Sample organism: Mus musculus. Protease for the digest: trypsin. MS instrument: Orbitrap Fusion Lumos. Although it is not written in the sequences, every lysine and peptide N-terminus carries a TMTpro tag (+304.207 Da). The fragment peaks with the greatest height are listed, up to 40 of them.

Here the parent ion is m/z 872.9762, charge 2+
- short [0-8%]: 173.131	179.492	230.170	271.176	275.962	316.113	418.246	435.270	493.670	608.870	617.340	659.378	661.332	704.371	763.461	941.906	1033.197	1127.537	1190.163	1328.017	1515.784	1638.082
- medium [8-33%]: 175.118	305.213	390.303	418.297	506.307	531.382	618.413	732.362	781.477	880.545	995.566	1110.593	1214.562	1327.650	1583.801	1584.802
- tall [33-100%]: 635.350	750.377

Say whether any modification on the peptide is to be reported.
No, none to report.

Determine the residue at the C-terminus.
Arginine (R)

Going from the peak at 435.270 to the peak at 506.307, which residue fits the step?
Delta = 71.037; match: alanine (A) (residue mass 71.037).

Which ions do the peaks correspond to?
175.118 = y1 | 435.270 = y3 | 506.307 = y4 | 635.350 = y5 | 750.377 = y6 | 1127.537 = y9 | 1214.562 = y10 | 1327.650 = y11 | 418.297 = b1 | 531.382 = b2 | 618.413 = b3 | 781.477 = b4 | 880.545 = b5 | 995.566 = b6 | 1110.593 = b7 | 271.176 = y2-NH3 | 418.246 = y3-NH3 | 617.340 = y5-H2O | 732.362 = y6-H2O | 763.461 = b4-H2O | 390.303 = a1 | 316.113 = internal DEA | 305.213 = tag ion

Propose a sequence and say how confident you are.
* LLSYVDDEAFIR 0.99